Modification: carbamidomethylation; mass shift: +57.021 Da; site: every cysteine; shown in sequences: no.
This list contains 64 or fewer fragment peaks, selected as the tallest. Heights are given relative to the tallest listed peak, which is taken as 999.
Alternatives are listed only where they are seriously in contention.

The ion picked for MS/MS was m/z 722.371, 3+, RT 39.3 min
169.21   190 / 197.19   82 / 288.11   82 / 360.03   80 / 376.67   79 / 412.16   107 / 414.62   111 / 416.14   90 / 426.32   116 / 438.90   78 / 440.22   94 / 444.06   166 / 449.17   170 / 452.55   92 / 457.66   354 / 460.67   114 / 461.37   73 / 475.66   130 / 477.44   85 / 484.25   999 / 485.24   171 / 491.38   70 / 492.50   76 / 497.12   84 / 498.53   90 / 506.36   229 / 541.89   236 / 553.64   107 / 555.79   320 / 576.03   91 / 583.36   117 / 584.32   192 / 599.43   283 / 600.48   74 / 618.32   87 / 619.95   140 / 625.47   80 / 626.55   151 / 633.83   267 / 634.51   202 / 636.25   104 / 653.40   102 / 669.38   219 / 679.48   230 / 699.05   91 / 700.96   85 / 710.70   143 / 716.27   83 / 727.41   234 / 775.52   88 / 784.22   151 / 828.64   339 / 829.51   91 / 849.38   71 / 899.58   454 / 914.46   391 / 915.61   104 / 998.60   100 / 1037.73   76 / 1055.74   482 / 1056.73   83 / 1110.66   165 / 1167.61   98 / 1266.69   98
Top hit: KCHLNTCPVGVATQDPVLR (99%)
Modifications: only the fixed ones
Chemical formula: C91H153N29O28S2
Intensity explained: 62%
Cleavages seen: 12 of 18
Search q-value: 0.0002
Identified fragments: 288.11 (y2 +LR), 484.25 (y4 +PV), 599.43 (y5 +D), 727.41 (y6 +Q), 828.64 (y7 +T), 899.58 (y8 +A), 998.60 (y9 +V), 1055.74 (y10 +G), 426.32 (b3 +KCH), 653.40 (b5 +LN), 914.46 (b7 +TC), 457.66 (b7(2+)), 506.36 (b8(2+) +P), 1110.66 (b9 +V), 555.79 (b9(2+)), 1167.61 (b10 +G), 584.32 (b10(2+)), 1266.69 (b11 +V), 633.83 (b11(2+)), 669.38 (b12(2+) +A), 784.22 (b14(2+) +TQ), 1037.73 (y10-H2O), 626.55 (y12(2+) or y17(3+)), 485.24 (y4 isotope), 600.48 (y5 isotope), 829.51 (y7 isotope), 915.61 (b7 isotope), 1056.73 (y10 isotope)

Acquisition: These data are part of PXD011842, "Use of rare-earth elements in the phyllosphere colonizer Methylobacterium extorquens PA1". Sample origin: Methylorubrum extorquens PA1. The sample: strain: PA1; material: bacterial cells. For digestion, trypsin was used. Spectra were recorded on Orbitrap Fusion using HCD fragmentation. Low-resolution MS/MS; allow 0.5 m/z on fragment masses.